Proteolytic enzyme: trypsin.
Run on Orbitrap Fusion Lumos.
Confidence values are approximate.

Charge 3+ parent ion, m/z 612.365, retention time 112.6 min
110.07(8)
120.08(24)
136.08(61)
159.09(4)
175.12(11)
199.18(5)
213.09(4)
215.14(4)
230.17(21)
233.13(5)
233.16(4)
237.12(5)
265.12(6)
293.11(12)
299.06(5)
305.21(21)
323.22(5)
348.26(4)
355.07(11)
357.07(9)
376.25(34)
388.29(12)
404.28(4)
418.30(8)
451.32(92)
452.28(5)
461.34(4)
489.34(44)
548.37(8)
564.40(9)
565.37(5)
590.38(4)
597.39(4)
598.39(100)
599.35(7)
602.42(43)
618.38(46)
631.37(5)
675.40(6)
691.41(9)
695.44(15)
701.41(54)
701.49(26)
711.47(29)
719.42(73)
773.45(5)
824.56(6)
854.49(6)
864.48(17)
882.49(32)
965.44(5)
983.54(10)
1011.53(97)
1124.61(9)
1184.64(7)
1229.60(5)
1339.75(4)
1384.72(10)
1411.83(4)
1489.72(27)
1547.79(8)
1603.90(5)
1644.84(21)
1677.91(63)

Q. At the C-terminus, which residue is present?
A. The residue is lysine (K).

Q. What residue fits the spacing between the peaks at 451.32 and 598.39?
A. The step is 147.07; phenylalanine (F) has residue mass 147.07 and matches it.

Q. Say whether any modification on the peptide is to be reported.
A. Yes, record a TMTpro tag on the N-terminus and a TMTpro tag on K10.

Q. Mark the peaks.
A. 451.32 -> y1 +K(+304.21), 598.39 -> y2 +F, 711.47 -> y3 +I, 824.56 -> y4 +I, 376.25 -> b1 +(+304.21)-A, 489.34 -> b2 +L, 618.38 -> b3 +E, 719.42 -> b4 +T, 882.49 -> b5 +Y, 1011.53 -> b6 +E, 1124.61 -> b7 +I, 701.41 -> b4-H2O, 864.48 -> b5-H2O, 348.26 -> a1, 461.34 -> a2, 590.38 -> a3, 854.49 -> a5, 983.54 -> a6, 237.12 -> int(TY-CO), 265.12 -> int(TY), 293.11 -> int(YE), 120.08 -> imm F, 136.08 -> imm Y, 305.21 -> intact tag

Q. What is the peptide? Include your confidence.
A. (+304.21)-ALETYEIIFK(+304.21) [firm]

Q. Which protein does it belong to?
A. Protein DOP1A (Dop1a, Q8BL99), residues 83 to 92 (shared; other genes: 1).